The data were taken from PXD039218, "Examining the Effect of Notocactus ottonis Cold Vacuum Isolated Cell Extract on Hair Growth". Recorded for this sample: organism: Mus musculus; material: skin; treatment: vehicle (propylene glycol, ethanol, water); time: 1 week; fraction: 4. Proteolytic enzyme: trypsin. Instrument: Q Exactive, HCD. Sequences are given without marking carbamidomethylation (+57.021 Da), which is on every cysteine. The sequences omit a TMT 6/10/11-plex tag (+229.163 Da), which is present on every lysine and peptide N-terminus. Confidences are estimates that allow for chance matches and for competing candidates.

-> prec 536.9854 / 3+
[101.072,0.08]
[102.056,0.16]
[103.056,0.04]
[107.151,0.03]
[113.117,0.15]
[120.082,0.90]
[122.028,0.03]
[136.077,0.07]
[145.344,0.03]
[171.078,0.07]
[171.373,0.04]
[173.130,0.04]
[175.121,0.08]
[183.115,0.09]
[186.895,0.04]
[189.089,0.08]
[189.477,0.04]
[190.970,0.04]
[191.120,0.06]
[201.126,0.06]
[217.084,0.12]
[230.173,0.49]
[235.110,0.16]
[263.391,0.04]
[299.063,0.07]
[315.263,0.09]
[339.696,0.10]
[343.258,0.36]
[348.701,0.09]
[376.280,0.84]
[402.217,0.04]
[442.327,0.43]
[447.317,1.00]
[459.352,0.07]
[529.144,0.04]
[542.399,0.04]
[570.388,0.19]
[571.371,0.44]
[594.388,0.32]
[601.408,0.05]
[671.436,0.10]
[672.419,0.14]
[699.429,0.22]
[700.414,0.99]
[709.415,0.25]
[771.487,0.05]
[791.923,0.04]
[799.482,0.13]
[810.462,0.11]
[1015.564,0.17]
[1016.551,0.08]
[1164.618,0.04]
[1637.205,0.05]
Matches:
1. LVQ[+0.9840]EVTDFAK, probability 98%
Chemical formula: C68[13C]8H123N13[15N]2O22
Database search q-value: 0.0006
From protein: Albumin (Alb, P07724)
Measured neutral mass: 1607.934 Da
Labelled peaks:
[101.072,0.08] [n/a]
[102.056,0.16] [imm. E]
[103.056,0.04] [n/a]
[107.151,0.03] [n/a]
[113.117,0.15] [n/a]
[120.082,0.90] [imm. F]
[122.028,0.03] [n/a]
[136.077,0.07] [n/a]
[145.344,0.03] [n/a]
[171.078,0.07] [n/a]
[171.373,0.04] [n/a]
[173.130,0.04] [int. VT-CO]
[175.121,0.08] [n/a]
[183.115,0.09] [int. VT-H2O]
[186.895,0.04] [n/a]
[189.089,0.08] [int. TD-CO]
[189.477,0.04] [n/a]
[190.970,0.04] [n/a]
[191.120,0.06] [n/a]
[201.126,0.06] [int. VT]
[217.084,0.12] [int. TD]
[230.173,0.49] [cleaved tag]
[235.110,0.16] [n/a]
[263.391,0.04] [n/a]
[299.063,0.07] [n/a]
[315.263,0.09] [a1]
[339.696,0.10] [n/a]
[343.258,0.36] [b1]
[348.701,0.09] [n/a]
[376.280,0.84] [y1]
[402.217,0.04] [n/a]
[442.327,0.43] [b2]
[447.317,1.00] [y2]
[459.352,0.07] [n/a]
[529.144,0.04] [n/a]
[542.399,0.04] [n/a]
[570.388,0.19] [n/a]
[571.371,0.44] [b3]
[594.388,0.32] [y3]
[601.408,0.05] [n/a]
[671.436,0.10] [n/a]
[672.419,0.14] [a4]
[699.429,0.22] [n/a]
[700.414,0.99] [b4]
[709.415,0.25] [y4]
[771.487,0.05] [a5]
[791.923,0.04] [n/a]
[799.482,0.13] [b5]
[810.462,0.11] [y5]
[1015.564,0.17] [b7]
[1016.551,0.08] [n/a]
[1164.618,0.04] [n/a]
[1637.205,0.05] [n/a]